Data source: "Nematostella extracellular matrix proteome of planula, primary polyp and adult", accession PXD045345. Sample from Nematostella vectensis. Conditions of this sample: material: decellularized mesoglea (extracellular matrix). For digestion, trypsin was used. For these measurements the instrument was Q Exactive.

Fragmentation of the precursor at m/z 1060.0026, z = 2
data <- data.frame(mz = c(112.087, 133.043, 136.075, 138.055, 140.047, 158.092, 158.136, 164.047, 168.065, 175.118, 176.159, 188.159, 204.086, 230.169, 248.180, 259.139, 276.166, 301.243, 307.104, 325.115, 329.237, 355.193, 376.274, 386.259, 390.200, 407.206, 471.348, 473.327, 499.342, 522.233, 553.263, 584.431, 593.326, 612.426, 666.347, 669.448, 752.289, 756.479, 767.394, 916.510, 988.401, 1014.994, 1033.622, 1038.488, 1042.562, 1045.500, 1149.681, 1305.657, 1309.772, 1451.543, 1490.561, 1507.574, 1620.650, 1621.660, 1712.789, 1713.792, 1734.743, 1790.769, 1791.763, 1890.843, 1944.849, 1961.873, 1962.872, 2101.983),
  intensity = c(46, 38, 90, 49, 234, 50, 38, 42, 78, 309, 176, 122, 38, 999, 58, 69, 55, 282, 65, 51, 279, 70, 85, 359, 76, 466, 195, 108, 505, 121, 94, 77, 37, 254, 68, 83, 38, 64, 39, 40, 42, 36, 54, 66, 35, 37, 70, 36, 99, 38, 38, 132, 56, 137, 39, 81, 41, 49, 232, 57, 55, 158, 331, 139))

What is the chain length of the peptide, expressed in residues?
A total of 17 residues.

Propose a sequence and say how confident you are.
[+229.1629]-VGLIGSC[+57.0215]TNSSYEDMTR - very high

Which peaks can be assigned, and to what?
intact tag	230.169
b3	499.342
y3	407.206
b2	386.259
y1	175.118
a1	301.243
b1	329.237
b4	612.426
a3	471.348
y13	1507.574
y4	522.233
immonium Y	136.075
b5	669.448
a4	584.431
y2-NH3	259.139
b6	756.479
y14	1620.650
y2	276.166
y1-NH3	158.092
y16	1790.769
immonium R-NH3	112.087
y8	988.401
b7	916.510
b14	1712.789
immonium C(cam)	133.043
y13-NH3	1490.561
b11	1305.657